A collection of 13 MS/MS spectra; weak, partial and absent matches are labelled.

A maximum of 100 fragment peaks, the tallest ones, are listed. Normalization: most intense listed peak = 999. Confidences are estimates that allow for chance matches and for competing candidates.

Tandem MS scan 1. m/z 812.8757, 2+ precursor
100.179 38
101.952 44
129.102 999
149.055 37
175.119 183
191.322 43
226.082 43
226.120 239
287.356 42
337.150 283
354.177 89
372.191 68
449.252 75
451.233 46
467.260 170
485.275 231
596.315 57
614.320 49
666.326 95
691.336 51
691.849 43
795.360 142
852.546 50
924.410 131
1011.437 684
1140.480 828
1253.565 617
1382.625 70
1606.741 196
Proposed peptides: {"ENKLESEENTFER": "99%"}
Molecular formula: C67H105N19O28
Explained intensity: 62%
Precursor neutral mass: 1623.737 Da
Ions assigned: 175.119 is y_1, 451.233 is y_3, 666.326 is y_5, 795.360 is y_6, 924.410 is y_7, 1011.437 is y_8, 1140.480 is y_9, 1253.565 is y_10, 691.336 is y_11^2+, 372.191 is b_3, 485.275 is b_4, 614.320 is b_5, 226.082 is b_2-H2O, 354.177 is b_3-H2O, 467.260 is b_4-H2O, 596.315 is b_5-H2O

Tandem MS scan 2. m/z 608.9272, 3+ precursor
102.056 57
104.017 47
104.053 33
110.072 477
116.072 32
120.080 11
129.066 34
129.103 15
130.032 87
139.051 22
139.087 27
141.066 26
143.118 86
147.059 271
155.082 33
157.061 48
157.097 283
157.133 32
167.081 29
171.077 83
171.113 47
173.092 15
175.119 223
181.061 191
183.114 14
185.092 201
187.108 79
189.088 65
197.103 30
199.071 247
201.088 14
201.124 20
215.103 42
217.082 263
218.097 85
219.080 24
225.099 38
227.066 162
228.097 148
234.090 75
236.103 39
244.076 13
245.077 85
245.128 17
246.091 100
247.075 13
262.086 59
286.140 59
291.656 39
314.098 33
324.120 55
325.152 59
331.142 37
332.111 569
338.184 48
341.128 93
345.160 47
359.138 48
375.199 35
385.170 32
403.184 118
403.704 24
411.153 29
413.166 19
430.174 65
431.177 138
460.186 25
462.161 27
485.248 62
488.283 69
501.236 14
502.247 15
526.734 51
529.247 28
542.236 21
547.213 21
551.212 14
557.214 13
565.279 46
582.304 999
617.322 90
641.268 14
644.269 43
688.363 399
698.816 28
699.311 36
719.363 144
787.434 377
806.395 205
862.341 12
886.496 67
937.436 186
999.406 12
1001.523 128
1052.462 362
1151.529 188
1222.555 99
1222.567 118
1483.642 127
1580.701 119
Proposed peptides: {"EDPSC[+71.0371]AVDMSHPFYR": "90%"}
Precursor neutral mass: 1823.760 Da
Ions assigned: 175.119 is y_1, 338.184 is y_2, 485.248 is y_3, 582.304 is y_4, 291.656 is y_4^2+, 719.363 is y_5, 806.395 is y_6, 403.704 is y_6^2+, 937.436 is y_7, 1052.462 is y_8, 526.734 is y_8^2+, 1151.529 is y_9, 1222.567 is y_10, 698.816 is y_11^2+, 1483.642 is y_12, 1580.701 is y_13, 245.077 is b_2, 565.279 is y_4-NH3, 227.066 is b_2-H2O, 324.120 is b_3-H2O, 411.153 is b_4-H2O, 102.056 is a_1, 217.082 is a_2, 143.118 is internal-AV-CO, 157.097 is internal-PS-CO, 167.081 is internal-PS-H2O, 171.113 is internal-AV, 185.092 is internal-PS, 187.108 is internal-VD-CO, 197.103 is internal-SH-CO, 215.103 is internal-VD, 218.097 is internal-C[+71.0371]A-CO, 219.080 is internal-MS, 225.099 is internal-SH, 234.090 is internal-SC[+71.0371]-CO, 244.076 is internal-SC[+71.0371]-H2O, 245.128 is internal-PF, 246.091 is internal-C[+71.0371]A, 247.075 is internal-DM, 262.086 is internal-SC[+71.0371], 286.140 is internal-AVD, 341.128 is internal-PSC[+71.0371]-H2O, 345.160 is internal-C[+71.0371]AV, 359.138 is internal-PSC[+71.0371], 430.174 is internal-PSC[+71.0371]A, 460.186 is internal-C[+71.0371]AVD, 529.247 is internal-PSC[+71.0371]AV, 644.269 is internal-PSC[+71.0371]AVD, 104.053 is immonium M, 110.072 is immonium H, 120.080 is immonium F

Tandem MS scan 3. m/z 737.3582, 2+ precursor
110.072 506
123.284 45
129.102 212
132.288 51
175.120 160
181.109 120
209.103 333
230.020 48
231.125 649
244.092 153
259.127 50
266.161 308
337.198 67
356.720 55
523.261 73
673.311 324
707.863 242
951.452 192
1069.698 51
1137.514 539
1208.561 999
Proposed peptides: {"KHAGESMSASEIAR": "90%"}
Molecular formula: C59H100N20O22S
Explained intensity: 70%
Precursor neutral mass: 1472.702 Da
Ions assigned: 175.120 is y_1, 951.452 is y_9, 1137.514 is y_11, 1208.561 is y_12, 673.311 is y_13^2+, 266.161 is b_2, 337.198 is b_3, 523.261 is b_5, 181.109 is internal-HA-CO, 209.103 is internal-HA, 110.072 is immonium H

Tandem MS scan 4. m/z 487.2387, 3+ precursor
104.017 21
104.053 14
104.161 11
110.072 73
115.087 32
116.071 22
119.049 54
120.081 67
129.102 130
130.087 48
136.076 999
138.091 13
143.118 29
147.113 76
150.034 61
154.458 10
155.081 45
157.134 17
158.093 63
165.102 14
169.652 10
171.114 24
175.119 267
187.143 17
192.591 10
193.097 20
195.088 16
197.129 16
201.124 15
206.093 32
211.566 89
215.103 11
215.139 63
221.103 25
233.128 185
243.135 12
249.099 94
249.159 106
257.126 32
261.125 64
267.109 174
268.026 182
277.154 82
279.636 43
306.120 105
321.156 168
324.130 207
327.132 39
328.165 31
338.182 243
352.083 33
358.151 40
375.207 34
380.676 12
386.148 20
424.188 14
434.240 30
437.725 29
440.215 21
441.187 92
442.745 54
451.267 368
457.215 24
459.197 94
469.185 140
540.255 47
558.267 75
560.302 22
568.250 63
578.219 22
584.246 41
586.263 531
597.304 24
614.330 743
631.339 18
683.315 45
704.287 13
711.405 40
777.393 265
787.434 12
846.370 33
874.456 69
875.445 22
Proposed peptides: {"EHGYVPYYLYR": "99%"}
Molecular formula: C71H94N16O18
Explained intensity: 72%
Precursor neutral mass: 1458.694 Da
Ions assigned: 175.119 is y_1, 338.182 is y_2, 451.267 is y_3, 614.330 is y_4, 777.393 is y_5, 437.725 is y_6^2+, 597.304 is y_9^2+, 267.109 is b_2, 324.130 is b_3, 586.263 is b_5, 683.315 is b_6, 158.093 is y_1-NH3, 321.156 is y_2-NH3, 434.240 is y_3-NH3, 249.099 is b_2-H2O, 306.120 is b_3-H2O, 469.185 is b_4-H2O, 568.250 is b_5-H2O, 558.267 is a_5, 195.088 is internal-HG, 197.129 is internal-VP, 233.128 is internal-PY-CO, 249.159 is internal-YL-CO, 261.125 is internal-PY, 277.154 is internal-YL, 327.132 is internal-YY, 358.151 is internal-HGY, 424.188 is internal-PYY, 110.072 is immonium H, 136.076 is immonium Y

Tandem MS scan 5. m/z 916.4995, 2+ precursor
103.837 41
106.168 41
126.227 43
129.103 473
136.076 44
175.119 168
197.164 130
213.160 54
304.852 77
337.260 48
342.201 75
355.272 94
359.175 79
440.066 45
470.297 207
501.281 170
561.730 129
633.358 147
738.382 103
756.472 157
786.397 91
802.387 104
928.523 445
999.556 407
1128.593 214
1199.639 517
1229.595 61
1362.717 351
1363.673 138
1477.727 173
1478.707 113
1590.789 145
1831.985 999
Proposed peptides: {"KLLDYAEAGDNIGALLR": "99%"}
Molecular formula: C81H134N22O26
Explained intensity: 69%
Precursor neutral mass: 1830.984 Da
Ions assigned: 175.119 is y_1, 756.472 is y_7, 928.523 is y_9, 999.556 is y_10, 1128.593 is y_11, 1199.639 is y_12, 1362.717 is y_13, 1477.727 is y_14, 1590.789 is y_15, 355.272 is b_3, 470.297 is b_4, 633.358 is b_5, 337.260 is b_3-H2O, 1831.985 is precursor, 342.201 is internal-LLD, 136.076 is immonium Y

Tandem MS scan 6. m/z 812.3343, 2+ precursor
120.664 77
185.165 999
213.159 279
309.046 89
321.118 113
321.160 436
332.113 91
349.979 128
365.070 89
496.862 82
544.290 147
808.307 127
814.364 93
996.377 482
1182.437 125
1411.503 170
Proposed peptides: {"VLDNGEGMENEDC[+71.0371]K": "90%"}
Precursor neutral mass: 1622.654 Da
Ions assigned: 321.160 is y_2, 808.307 is y_6, 996.377 is y_8, 1182.437 is y_10, 1411.503 is y_12, 213.159 is b_2, 185.165 is a_2

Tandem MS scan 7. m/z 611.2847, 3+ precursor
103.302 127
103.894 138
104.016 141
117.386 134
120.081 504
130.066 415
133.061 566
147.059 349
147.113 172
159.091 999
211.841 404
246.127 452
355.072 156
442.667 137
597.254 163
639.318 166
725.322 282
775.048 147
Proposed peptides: {"TSQRSFAASNGQDFGMK": "60%", "none of these": "40%"}
Precursor neutral mass: 1830.832 Da
Ions assigned: 147.113 is y_1, 725.322 is y_6, 120.081 is immonium F

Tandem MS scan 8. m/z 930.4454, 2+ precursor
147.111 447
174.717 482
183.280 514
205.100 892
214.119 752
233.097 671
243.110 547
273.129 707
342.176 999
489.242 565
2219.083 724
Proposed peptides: {"VNNWLEAVQWMNNNK": "60%", "none of these": "40%"}
Precursor neutral mass: 1858.876 Da
Ions assigned: 147.111 is y_1, 489.242 is y_4, 214.119 is b_2

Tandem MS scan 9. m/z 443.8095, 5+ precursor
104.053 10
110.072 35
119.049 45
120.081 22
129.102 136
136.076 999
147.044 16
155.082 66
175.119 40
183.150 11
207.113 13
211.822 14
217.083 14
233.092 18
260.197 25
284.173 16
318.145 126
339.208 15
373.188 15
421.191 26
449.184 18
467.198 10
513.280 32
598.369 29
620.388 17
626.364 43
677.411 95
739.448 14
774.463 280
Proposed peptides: {"KTFAYDEDEKEPDYTVHK": "60%", "none of these": "40%"}
Precursor neutral mass: 2214.011 Da
Ions assigned: 284.173 is y_2, 129.102 is y_1-H2O, 110.072 is immonium H, 120.081 is immonium F, 136.076 is immonium Y

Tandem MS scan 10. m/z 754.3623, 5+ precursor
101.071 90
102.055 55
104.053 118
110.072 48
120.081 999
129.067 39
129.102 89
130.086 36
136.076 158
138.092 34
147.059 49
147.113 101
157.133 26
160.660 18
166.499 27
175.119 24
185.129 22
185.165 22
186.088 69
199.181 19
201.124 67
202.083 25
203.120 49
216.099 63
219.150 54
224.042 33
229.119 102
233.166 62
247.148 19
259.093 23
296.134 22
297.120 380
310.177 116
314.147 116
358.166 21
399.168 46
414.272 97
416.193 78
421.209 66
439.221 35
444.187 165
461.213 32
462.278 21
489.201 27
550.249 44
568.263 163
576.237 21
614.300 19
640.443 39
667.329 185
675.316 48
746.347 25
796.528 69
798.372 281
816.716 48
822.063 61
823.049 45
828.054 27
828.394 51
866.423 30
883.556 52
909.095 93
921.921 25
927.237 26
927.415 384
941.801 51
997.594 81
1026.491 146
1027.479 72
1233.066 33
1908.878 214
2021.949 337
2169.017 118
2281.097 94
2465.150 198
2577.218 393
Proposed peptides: {"QGQFLGC[+71.0371]SFHPELTEDHRVTQLFVEMVEEYK": "90%"}
Precursor neutral mass: 3766.775 Da
Ions assigned: 147.113 is y_1, 310.177 is y_2, 439.221 is y_3, 568.263 is y_4, 667.329 is y_5, 798.372 is y_6, 927.415 is y_7, 1026.491 is y_8, 186.088 is b_2, 314.147 is b_3, 461.213 is b_4, 828.054 is b_21^3+, 129.102 is y_1-H2O, 130.086 is y_1-NH3, 421.209 is y_3-H2O, 550.249 is y_4-H2O, 296.134 is b_3-H2O, 297.120 is b_3-NH3, 444.187 is b_4-NH3, 614.300 is b_6-NH3, 921.921 is b_16-H2O^2+, 2465.150 is b_21-NH3, 1233.066 is b_21-NH3^2+, 2577.218 is b_22-H2O, 101.071 is a_1, 201.124 is internal-VT, 229.119 is internal-VE, 259.093 is internal-EE, 489.201 is internal-EMVE, 102.055 is immonium E, 104.053 is immonium M, 110.072 is immonium H, 120.081 is immonium F, 136.076 is immonium Y, 828.394 is b_21^3+ isotope

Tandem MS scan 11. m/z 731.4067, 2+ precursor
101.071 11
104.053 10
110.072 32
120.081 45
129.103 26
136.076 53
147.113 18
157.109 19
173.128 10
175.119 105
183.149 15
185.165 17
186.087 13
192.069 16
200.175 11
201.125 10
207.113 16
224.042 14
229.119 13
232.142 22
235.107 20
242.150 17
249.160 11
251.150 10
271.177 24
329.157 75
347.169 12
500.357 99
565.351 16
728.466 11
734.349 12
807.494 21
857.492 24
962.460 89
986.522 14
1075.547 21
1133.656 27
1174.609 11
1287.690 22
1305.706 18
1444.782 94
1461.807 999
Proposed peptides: {"RGDLYELDIVLR": "99%"}
Molecular formula: C65H108N18O20
Explained intensity: 75%
Precursor neutral mass: 1460.799 Da
Ions assigned: 175.119 is y_1, 500.357 is y_4, 728.466 is y_6, 1133.656 is y_9, 1305.706 is y_11, 329.157 is b_3, 734.349 is b_6, 962.460 is b_8, 1075.547 is b_9, 1174.609 is b_10, 1287.690 is b_11, 157.109 is y_1-H2O, 271.177 is y_2-NH3, 1461.807 is precursor, 136.076 is immonium Y

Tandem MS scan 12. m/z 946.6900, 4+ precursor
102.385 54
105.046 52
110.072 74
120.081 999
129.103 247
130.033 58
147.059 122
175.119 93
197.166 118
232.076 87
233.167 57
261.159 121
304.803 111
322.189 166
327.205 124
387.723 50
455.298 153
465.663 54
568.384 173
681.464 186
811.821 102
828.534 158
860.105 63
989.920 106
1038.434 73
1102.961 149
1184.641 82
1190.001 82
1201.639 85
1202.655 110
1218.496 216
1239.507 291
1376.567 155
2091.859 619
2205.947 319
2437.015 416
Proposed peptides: {"KINVLLFDNSGFGC[+71.0371]INNLQMDHGSGSYYC[+71.0371]EFR": "90%"}
Precursor neutral mass: 3782.731 Da
Ions assigned: 175.119 is y_1, 322.189 is y_2, 1038.434 is y_7, 1239.507 is y_10, 1376.567 is y_11, 811.821 is y_13^2+, 2091.859 is y_17, 1190.001 is y_19^2+, 455.298 is b_4, 568.384 is b_5, 681.464 is b_6, 828.534 is b_7, 232.076 is internal-GC[+71.0371], 233.167 is internal-LF-CO, 261.159 is internal-LF, 327.205 is internal-INV, 110.072 is immonium H, 120.081 is immonium F

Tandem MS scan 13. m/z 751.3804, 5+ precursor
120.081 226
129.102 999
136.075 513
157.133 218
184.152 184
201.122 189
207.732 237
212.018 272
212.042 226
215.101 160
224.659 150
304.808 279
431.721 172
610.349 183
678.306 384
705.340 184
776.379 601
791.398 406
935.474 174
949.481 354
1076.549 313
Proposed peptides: {"KDYEAALASLAALKEPIDAYFDHTMVIADNESLK": "60%", "none of these": "40%"}
Precursor neutral mass: 3751.866 Da
Ions assigned: 705.340 is y_6, 776.379 is y_7, 935.474 is y_25^3+, 678.306 is b_6, 791.398 is b_7, 431.721 is b_8^2+, 949.481 is b_9, 129.102 is y_1-H2O, 201.122 is internal-SL, 120.081 is immonium F, 136.075 is immonium Y

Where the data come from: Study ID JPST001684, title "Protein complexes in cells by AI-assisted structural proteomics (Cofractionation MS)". Derived from Bacillus subtilis subsp. subtilis str. 168. Digestion protease: trypsin. MS used: Q Exactive.